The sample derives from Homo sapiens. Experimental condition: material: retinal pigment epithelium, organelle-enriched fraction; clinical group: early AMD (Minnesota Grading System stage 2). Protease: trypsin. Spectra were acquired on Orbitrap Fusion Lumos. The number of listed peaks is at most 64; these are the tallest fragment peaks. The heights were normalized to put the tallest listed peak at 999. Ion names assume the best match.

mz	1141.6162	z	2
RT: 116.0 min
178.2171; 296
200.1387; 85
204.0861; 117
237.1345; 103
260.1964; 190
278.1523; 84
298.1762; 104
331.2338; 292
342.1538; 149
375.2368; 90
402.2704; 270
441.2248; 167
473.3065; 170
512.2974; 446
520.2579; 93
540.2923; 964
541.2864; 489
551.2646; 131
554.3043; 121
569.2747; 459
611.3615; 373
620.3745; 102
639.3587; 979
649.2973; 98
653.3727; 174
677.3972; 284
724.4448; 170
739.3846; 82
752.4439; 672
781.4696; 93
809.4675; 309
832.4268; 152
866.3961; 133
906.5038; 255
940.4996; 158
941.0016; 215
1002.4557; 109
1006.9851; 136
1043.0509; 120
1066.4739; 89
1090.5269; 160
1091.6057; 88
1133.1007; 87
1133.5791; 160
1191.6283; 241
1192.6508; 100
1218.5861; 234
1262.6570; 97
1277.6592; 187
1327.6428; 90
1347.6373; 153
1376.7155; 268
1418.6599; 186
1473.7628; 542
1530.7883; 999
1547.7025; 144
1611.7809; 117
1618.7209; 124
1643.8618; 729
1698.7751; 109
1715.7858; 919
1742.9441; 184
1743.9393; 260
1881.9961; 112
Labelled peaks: 237.1345 internal HV, 260.1964 y2, 331.2338 y3, 342.1538 internal GFH, 402.2704 y4, 441.2248 internal VGFH, 473.3065 y5, 512.2974 a5, 540.2923 b5, 611.3615 a6, 620.3745 y6, 639.3587 b6, 677.3972 y7, 724.4448 a7, 739.3846 b15^2, 752.4439 b7, 781.4696 a8, 809.4675 b8, 906.5038 b9, 940.4996 y19^2, 941.0016 y19^2 iso1, 1091.6057 b11, 1133.1007 p-NH3^2, 1191.6283 y12, 1262.6570 y13, 1277.6592 b13, 1376.7155 b14, 1473.7628 y15, 1530.7883 y16, 1643.8618 y17, 1742.9441 y18, 1743.9393 y18 iso1
Candidate peptides:
1. VVGFHVLGPNAGEVTQGFAAALK, probability 99%
Calculated mass: 2281.2219 Da
Intensity explained: 64%
Bond coverage: 17 of 22
Observed mass: 2281.218 Da